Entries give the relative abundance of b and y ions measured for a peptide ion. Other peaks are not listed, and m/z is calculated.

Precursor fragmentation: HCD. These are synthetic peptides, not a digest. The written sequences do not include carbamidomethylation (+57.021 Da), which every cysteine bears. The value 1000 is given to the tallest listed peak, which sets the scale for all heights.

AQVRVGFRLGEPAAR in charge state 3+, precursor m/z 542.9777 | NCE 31
BEGIN PEAKS
• 175.119 = 850 [y1]
• 200.103 = 550 [b2]
• 207.627 = 170 [y4++]
• 246.156 = 30 [y2]
• 299.171 = 70 [b3]
• 317.193 = 40 [y3]
• 357.201 = 30 [y7++]
• 414.246 = 1000 [y4]
• 435.251 = 60 [y8++]
• 455.272 = 80 [b4]
• 457.770 = 610 [b8++]
• 508.785 = 30 [y9++]
• 537.296 = 970 [y10++]
• 554.341 = 30 [b5]
• 586.830 = 310 [y11++]
• 600.310 = 320 [y6]
• 607.344 = 900 [b11++]
• 611.362 = 30 [b6]
• 655.870 = 30 [b12++]
• 664.881 = 20 [y12++]
• 691.389 = 380 [b13++]
• 713.394 = 450 [y7]
• 726.907 = 460 [b14++]
• 758.431 = 30 [b7]
END PEAKS

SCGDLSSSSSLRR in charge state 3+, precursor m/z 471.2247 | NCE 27
BEGIN PEAKS
• 175.119 = 10 [y1]
• 248.070 = 90 [b2]
• 396.720 = 20 [y7++]
• 440.236 = 90 [y8++]
• 496.778 = 170 [y9++]
• 554.291 = 90 [y10++]
• 582.802 = 1000 [y11++]
• 662.817 = 60 [y12++]
END PEAKS

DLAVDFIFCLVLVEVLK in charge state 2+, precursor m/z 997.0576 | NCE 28
BEGIN PEAKS
• 147.113 = 40 [y1]
• 229.118 = 400 [b2]
• 260.197 = 40 [y2]
• 300.155 = 910 [b3]
• 359.265 = 60 [y3]
• 399.224 = 130 [b4]
• 488.308 = 290 [y4]
• 514.251 = 100 [b5]
• 587.376 = 180 [y5]
• 661.319 = 290 [b6]
• 700.460 = 240 [y6]
• 774.403 = 220 [b7]
• 799.529 = 170 [y7]
• 912.613 = 60 [y8]
• 921.472 = 70 [b8]
• 1072.643 = 340 [y9]
• 1219.712 = 1000 [y10]
• 1332.796 = 380 [y11]
• 1479.864 = 180 [y12]
• 1594.891 = 260 [y13]
END PEAKS

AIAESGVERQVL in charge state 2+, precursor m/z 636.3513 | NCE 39
BEGIN PEAKS
• 132.102 = 70 [y1]
• 185.128 = 1000 [b2]
• 231.170 = 30 [y2]
• 256.166 = 250 [b3]
• 359.229 = 10 [y3]
• 385.208 = 40 [b4]
• 515.330 = 150 [y4]
• 644.373 = 130 [y5]
• 743.441 = 60 [y6]
• 800.462 = 220 [y7]
• 887.495 = 460 [y8]
• 913.474 = 30 [b9]
• 1016.537 = 180 [y9]
• 1041.532 = 30 [b10]
• 1087.574 = 400 [y10]
END PEAKS

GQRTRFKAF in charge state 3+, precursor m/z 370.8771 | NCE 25
BEGIN PEAKS
• 166.086 = 708 [y1]
• 186.087 = 37 [b2]
• 237.123 = 85 [y2]
• 300.172 = 61 [b5++]
• 342.188 = 12 [b3]
• 373.706 = 37 [b6++]
• 385.221 = 24 [y6++]
• 437.754 = 854 [b7++]
• 463.272 = 12 [y7++]
• 473.272 = 1000 [b8++]
• 512.287 = 24 [y4]
END PEAKS

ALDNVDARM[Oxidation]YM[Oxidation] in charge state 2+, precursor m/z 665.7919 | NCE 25
BEGIN PEAKS
• 166.053 = 200 [y1]
• 185.128 = 190 [b2]
• 300.155 = 140 [b3]
• 329.117 = 70 [y2]
• 414.198 = 130 [b4]
• 459.196 = 30 [y7++]
• 476.152 = 40 [y3]
• 501.737 = 20 [b9++]
• 513.267 = 200 [b5]
• 516.218 = 30 [y8++]
• 573.731 = 110 [y9++]
• 583.269 = 20 [b10++]
• 628.294 = 40 [b6]
• 630.273 = 60 [y10++]
• 632.253 = 170 [y4]
• 699.331 = 20 [b7]
• 703.290 = 220 [y5]
• 818.317 = 1000 [y6]
• 855.432 = 40 [b8]
• 917.386 = 190 [y7]
• 1002.467 = 60 [b9]
• 1031.428 = 170 [y8]
• 1146.455 = 320 [y9]
• 1165.531 = 110 [b10]
END PEAKS

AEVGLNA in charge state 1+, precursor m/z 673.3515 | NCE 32
BEGIN PEAKS
• 201.087 = 970 [b2]
• 204.098 = 840 [y2]
• 300.155 = 380 [b3]
• 317.182 = 190 [y3]
• 357.177 = 1000 [b4]
• 374.203 = 120 [y4]
• 470.261 = 220 [b5]
• 473.272 = 280 [y5]
• 584.304 = 60 [b6]
END PEAKS

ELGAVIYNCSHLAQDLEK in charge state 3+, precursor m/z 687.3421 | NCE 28
BEGIN PEAKS
• 147.113 = 60 [y1]
• 243.134 = 80 [b2]
• 276.155 = 20 [y2]
• 300.155 = 80 [b3]
• 371.193 = 70 [b4]
• 389.239 = 70 [y3]
• 504.266 = 30 [y4]
• 600.788 = 60 [y10++]
• 657.809 = 200 [y11++]
• 703.362 = 90 [y6]
• 739.341 = 770 [y12++]
• 795.883 = 1000 [y13++]
• 816.446 = 50 [y7]
• 845.417 = 500 [y14++]
• 880.935 = 50 [y15++]
• 909.446 = 530 [y16++]
• 1040.537 = 70 [y9]
• 1200.568 = 50 [y10]
• 1314.611 = 60 [y11]
• 1477.674 = 30 [y12]
END PEAKS

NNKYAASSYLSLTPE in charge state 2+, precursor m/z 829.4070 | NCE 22
BEGIN PEAKS
• 245.113 = 1000 [y2]
• 346.161 = 170 [y3]
• 357.188 = 10 [b3]
• 520.251 = 20 [b4]
• 546.277 = 20 [y5]
• 556.772 = 20 [b10++]
• 591.289 = 90 [b5]
• 600.288 = 30 [b11++]
• 656.830 = 20 [b12++]
• 659.361 = 10 [y6]
• 662.326 = 40 [b6]
• 707.354 = 170 [b13++]
• 749.358 = 20 [b7]
• 836.390 = 10 [b8]
• 999.453 = 20 [b9]
• 1112.537 = 50 [b10]
• 1199.569 = 20 [b11]
• 1312.653 = 60 [b12]
• 1413.701 = 290 [b13]
END PEAKS

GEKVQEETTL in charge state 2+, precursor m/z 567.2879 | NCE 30
BEGIN PEAKS
• 132.102 = 600 [y1]
• 187.071 = 110 [b2]
• 233.150 = 1000 [y2]
• 315.166 = 110 [b3]
• 334.197 = 140 [y3]
• 400.693 = 70 [b7++]
• 414.235 = 330 [b4]
• 451.217 = 40 [b8++]
• 542.293 = 260 [b5]
• 592.282 = 50 [y5]
• 671.336 = 290 [b6]
• 800.378 = 340 [b7]
• 901.426 = 350 [b8]
• 947.504 = 100 [y8]
• 1002.474 = 210 [b9]
END PEAKS

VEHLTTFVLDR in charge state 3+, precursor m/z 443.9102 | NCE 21
BEGIN PEAKS
• 175.119 = 70 [y1]
• 202.119 = 50 [y3++]
• 251.653 = 130 [y4++]
• 290.146 = 170 [y2]
• 290.658 = 10 [b5++]
• 325.187 = 80 [y5++]
• 341.182 = 20 [b6++]
• 366.177 = 30 [b3]
• 375.711 = 10 [y6++]
• 403.230 = 1000 [y3]
• 414.716 = 60 [b7++]
• 464.250 = 20 [b8++]
• 479.261 = 40 [b4]
• 502.298 = 570 [y4]
• 580.309 = 50 [b5]
• 615.828 = 10 [y10++]
• 649.367 = 120 [y5]
• 681.357 = 150 [b6]
• 750.414 = 20 [y6]
• 828.425 = 210 [b7]
• 927.493 = 40 [b8]
END PEAKS

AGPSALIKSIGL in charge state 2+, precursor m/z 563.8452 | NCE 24
BEGIN PEAKS
• 129.066 = 10 [b2]
• 132.102 = 50 [y1]
• 189.123 = 240 [y2]
• 226.119 = 20 [b3]
• 302.207 = 20 [y3]
• 313.151 = 60 [b4]
• 384.188 = 170 [b5]
• 389.239 = 30 [y4]
• 413.245 = 20 [b9++]
• 469.787 = 20 [b10++]
• 497.272 = 160 [b6]
• 498.298 = 50 [b11++]
• 499.816 = 1000 [y10++]
• 517.334 = 180 [y5]
• 528.327 = 120 [y11++]
• 610.356 = 100 [b7]
• 630.419 = 270 [y6]
• 738.451 = 20 [b8]
• 743.503 = 290 [y7]
• 814.540 = 130 [y8]
• 825.483 = 50 [b9]
• 901.572 = 70 [y9]
• 938.567 = 110 [b10]
• 995.588 = 50 [b11]
• 998.624 = 10 [y10]
END PEAKS

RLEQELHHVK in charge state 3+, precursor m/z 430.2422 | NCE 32
BEGIN PEAKS
• 147.113 = 420 [y1]
• 246.181 = 200 [y2]
• 260.653 = 230 [y4++]
• 264.150 = 40 [b4++]
• 270.192 = 290 [b2]
• 317.195 = 200 [y5++]
• 328.672 = 30 [b5++]
• 381.716 = 10 [y6++]
• 383.240 = 510 [y3]
• 399.235 = 710 [b3]
• 445.746 = 20 [y7++]
• 453.743 = 190 [b7++]
• 510.267 = 70 [y8++]
• 520.299 = 570 [y4]
• 522.273 = 350 [b8++]
• 527.294 = 690 [b4]
• 571.807 = 110 [b9++]
• 633.383 = 170 [y5]
• 656.336 = 1000 [b5]
• 762.426 = 70 [y6]
• 769.420 = 400 [b6]
• 906.479 = 910 [b7]
END PEAKS